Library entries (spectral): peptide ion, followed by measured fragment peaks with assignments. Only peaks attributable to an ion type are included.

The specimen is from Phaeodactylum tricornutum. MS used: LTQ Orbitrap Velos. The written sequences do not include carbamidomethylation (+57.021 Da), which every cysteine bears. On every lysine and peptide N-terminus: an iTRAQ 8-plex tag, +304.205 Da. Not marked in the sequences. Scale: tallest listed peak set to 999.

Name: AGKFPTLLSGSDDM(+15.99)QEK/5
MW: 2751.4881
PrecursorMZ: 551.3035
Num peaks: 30
101.07 45 imm(Q)
145.06 37 int SG
171.11 57 int PT-CO
181.10 93 int PT-H2O
199.11 57 int PT
201.12 39 int LS
305.21 58 tag ion
312.19 39 int PTL
345.71 68 y3-H2O++
347.12 39 int SGSD
376.25 54 b1+
428.23 36 y4++
433.29 563 b3++
451.31 503 y1+
506.82 999 b4++
562.35 99 y2-H2O+
580.36 316 y2+
596.86 566 b6-H2O++
605.87 423 b6++
626.80 59 y9-CH4SO++
650.29 56 y9-NH3++
653.41 119 b7-H2O++
658.80 71 y9++
662.41 364 b7++
691.39 154 y3-NH3+
708.42 127 y3+
709.95 64 b8-H2O++
718.95 71 b8++
855.45 38 y4+
940.52 49 b13-H2O++
Confidence: 99%

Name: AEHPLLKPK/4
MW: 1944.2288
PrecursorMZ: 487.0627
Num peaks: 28
110.07 575 imm(H)
183.15 312 int PL-CO
211.14 326 int PL
274.69 74 y2++
305.22 92 tag ion
321.68 512 b3++
324.23 70 int PLL
370.20 113 b4++
376.25 157 b1+
426.75 279 b5++
435.30 106 y6+++
451.32 212 y1+
466.63 136 b7+++
477.29 98 a2+
483.29 85 b6++
490.84 258 y3++
505.29 810 b2+
530.36 51 y2-H2O+
546.39 54 int LK
547.38 272 y4++
548.37 999 y2+
603.92 143 y5++
614.35 251 a3+
642.35 514 b3+
652.45 425 y6++
659.47 35 int LLK
699.44 37 b7++
756.53 78 int PLLK
Confidence: 99%